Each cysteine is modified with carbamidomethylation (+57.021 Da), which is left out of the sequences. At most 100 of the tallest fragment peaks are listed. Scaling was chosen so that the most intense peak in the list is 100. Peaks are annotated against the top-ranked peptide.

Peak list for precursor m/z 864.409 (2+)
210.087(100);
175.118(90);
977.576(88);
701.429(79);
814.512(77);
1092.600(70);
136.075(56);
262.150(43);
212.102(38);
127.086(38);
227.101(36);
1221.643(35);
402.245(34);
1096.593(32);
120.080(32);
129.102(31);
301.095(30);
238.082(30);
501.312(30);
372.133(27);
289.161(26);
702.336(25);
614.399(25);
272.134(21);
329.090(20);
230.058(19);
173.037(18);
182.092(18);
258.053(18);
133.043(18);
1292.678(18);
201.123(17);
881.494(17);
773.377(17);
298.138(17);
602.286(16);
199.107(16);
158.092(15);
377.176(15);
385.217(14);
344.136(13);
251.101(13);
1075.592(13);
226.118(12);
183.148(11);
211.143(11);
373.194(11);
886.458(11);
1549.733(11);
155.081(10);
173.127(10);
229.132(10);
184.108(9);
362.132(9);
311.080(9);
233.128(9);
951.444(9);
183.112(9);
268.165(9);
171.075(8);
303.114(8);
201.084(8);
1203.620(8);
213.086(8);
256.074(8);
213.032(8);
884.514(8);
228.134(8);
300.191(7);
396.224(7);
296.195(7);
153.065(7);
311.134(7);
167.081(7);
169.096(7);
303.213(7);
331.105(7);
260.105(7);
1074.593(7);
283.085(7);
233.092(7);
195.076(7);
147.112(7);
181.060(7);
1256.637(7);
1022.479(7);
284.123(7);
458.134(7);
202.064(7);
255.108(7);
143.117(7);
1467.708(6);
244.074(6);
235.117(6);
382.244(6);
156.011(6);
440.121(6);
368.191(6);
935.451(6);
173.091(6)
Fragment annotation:
| m/z | ion |
|---|---|
| 175.118 | y1 +R |
| 262.150 | y2 +S |
| 377.176 | y3 +D |
| 702.336 | y6 +PLN(+0.98) |
| 773.377 | y7 +A |
| 886.458 | y8 +L |
| 1096.593 | y10 +PL |
| 260.105 | b2 +VC |
| 158.092 | y1-NH3 |
| 133.043 | immonium C(cam) |
ID: VCPN(+0.98)CPLLAPLN(+0.98)DSR
Probability correct: 0.80
Alternative assignments: VCPNCPLLAPLN(+0.98)DSR at M+1, 0.10
Either deamidation, or the instrument picked a heavier isotope.
Species: Vicugna pacos

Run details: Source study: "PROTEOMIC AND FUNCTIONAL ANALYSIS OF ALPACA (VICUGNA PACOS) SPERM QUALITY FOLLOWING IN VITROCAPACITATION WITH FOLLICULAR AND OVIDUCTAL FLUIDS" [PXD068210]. Organism of origin: Vicugna pacos. Digestion was done with trypsin. Instrument used: Q Exactive. Fragmentation used: HCD.